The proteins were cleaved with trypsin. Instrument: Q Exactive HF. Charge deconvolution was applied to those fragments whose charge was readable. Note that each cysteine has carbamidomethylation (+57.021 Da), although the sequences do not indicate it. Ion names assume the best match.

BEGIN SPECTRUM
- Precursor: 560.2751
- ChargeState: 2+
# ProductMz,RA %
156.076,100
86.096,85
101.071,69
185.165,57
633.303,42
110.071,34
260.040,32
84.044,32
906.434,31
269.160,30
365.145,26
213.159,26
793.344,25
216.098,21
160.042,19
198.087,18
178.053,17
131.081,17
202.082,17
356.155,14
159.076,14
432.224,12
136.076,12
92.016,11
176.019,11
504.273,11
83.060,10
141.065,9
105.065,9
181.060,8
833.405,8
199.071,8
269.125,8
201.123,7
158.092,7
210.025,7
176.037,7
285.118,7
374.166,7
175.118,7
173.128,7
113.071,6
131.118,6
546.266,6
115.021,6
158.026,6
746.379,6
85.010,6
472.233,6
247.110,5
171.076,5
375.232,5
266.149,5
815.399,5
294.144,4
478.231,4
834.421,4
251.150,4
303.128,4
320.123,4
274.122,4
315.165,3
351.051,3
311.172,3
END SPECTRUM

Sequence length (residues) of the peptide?
10 residues in total.

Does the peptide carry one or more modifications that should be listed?
No, none.

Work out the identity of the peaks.
mz,ion
156.076,y1 +H
269.160,y2 +L
432.224,y3 +Y
546.266,y4 +N
633.303,y5 +S
746.379,y6 +I
833.405,y7 +S
159.076,b2 +AS
374.166,b4 +QS
251.150,y2-H2O
815.399,y7-H2O
472.233,y8-H2O++
141.065,b2-H2O
269.125,b3-H2O
356.155,b4-H2O
131.081,a2
173.128,int SI-CO
198.087,int SQ-H2O
201.123,int SI
202.082,int SN
216.098,int SQ
285.118,int SQS-H2O
303.128,int SQS
315.165,int ISN
365.145,int SNY
478.231,int ISNY
84.044,immonium Q-NH3
86.096,immonium L/I
101.071,immonium Q
110.071,immonium H
136.076,immonium Y

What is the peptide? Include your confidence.
* ASQSISNYLH	0.99

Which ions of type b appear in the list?
b2 and b4.

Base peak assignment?
The identity of the m/z 156.076 peak is y1: the last residue (H), charge 1+.

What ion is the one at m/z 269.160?
At m/z 269.160: y2, corresponding to the last 2 residues (LH), charge 1+.

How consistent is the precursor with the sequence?
Compared with the calculated m/z (560.2751), the error amounts to 0.0 ppm.